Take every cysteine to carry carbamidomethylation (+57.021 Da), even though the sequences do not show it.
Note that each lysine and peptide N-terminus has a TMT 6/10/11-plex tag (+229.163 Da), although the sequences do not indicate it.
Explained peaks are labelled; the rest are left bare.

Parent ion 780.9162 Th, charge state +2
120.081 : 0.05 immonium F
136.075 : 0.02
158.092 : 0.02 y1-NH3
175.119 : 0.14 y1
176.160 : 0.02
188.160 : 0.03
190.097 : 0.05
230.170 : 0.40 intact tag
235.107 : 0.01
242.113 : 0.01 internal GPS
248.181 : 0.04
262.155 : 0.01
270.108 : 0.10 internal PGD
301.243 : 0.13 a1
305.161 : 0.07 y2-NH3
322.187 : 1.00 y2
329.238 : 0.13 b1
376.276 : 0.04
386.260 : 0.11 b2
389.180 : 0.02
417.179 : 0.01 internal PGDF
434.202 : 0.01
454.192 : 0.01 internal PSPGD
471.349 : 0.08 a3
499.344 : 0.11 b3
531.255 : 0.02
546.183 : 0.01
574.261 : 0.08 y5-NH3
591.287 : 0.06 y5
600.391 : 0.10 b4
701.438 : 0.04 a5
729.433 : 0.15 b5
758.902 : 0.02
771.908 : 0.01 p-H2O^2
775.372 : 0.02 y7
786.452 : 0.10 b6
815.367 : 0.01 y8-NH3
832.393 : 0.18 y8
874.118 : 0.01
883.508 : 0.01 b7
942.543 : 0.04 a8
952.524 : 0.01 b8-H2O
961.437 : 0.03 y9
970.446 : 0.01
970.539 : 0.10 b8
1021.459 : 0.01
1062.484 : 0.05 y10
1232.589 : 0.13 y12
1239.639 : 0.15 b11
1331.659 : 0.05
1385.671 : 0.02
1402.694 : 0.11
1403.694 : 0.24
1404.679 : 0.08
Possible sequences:
1) VGLTEGPSPGDFR | 99%
Mods: only the fixed ones | Molecular formula: C66[13C]4H110N17[15N]O22 | Intensity explained: 82% | Bond coverage: 10 of 12 | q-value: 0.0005 | Order taken from the database: P9-D11

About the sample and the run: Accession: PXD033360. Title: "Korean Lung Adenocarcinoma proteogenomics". The sample was obtained from Homo sapiens. Sample details: material: lung tissue; clinical group: never-smoker lung adenocarcinoma without EGFR or ALK alteration; extract: tryptic peptides, high-pH reversed-phase fraction, global proteome; fraction: 12. Cleavage enzyme: trypsin. The mass spectrometer used was Q Exactive, with HCD as the fragmentation method.